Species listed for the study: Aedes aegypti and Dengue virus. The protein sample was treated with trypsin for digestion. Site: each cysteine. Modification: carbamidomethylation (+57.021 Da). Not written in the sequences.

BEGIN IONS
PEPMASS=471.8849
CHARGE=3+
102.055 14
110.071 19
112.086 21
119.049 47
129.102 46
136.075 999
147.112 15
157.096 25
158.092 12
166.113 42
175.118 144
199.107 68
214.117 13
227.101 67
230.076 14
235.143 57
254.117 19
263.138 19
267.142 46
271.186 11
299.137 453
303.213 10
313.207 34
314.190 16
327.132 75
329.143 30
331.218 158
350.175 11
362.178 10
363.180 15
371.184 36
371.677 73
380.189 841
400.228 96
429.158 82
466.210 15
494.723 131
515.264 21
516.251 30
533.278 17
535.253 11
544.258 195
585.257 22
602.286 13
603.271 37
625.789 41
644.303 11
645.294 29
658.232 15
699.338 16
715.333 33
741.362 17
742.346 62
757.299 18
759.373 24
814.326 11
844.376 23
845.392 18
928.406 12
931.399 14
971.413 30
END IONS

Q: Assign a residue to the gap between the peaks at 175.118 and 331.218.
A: Peak-to-peak difference 156.100; matches arginine (R), residue mass 156.101.

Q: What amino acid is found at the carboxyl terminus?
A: Arginine, symbol R.

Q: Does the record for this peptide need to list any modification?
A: No, nothing to report.

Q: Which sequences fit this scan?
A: YYVGGDPESDRR (firm, 99%)

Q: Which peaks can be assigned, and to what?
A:
| m/z | ion |
|---|---|
| 175.118 | y1 |
| 331.218 | y2 |
| 166.113 | y2^2 |
| 533.278 | y4 |
| 267.142 | y4^2 |
| 759.373 | y6 |
| 380.189 | y6^2 |
| 466.210 | y8^2 |
| 494.723 | y9^2 |
| 544.258 | y10^2 |
| 625.789 | y11^2 |
| 327.132 | b2 |
| 158.092 | y1-NH3 |
| 313.207 | y2-H2O |
| 314.190 | y2-NH3 |
| 515.264 | y4-H2O |
| 516.251 | y4-NH3 |
| 644.303 | y5-H2O |
| 645.294 | y5-NH3 |
| 741.362 | y6-H2O |
| 742.346 | y6-NH3 |
| 371.184 | y6-H2O^2 |
| 371.677 | y6-NH3^2 |
| 971.413 | y9-NH3 |
| 535.253 | y10-H2O^2 |
| 299.137 | a2 |
| 129.102 | int(VG-CO) |
| 157.096 | int(VG) |
| 199.107 | int(PE-CO) |
| 214.117 | int(VGG) |
| 227.101 | int(PE) |
| 230.076 | int(GGD) |
| 235.143 | int(YV-CO) |
| 263.138 | int(YV) |
| 329.143 | int(VGGD) |
| 429.158 | int(DPES) |
| 585.257 | int(PESDR) |
| 102.055 | immonium E |
| 112.086 | immonium R-NH3 |
| 136.075 | immonium Y |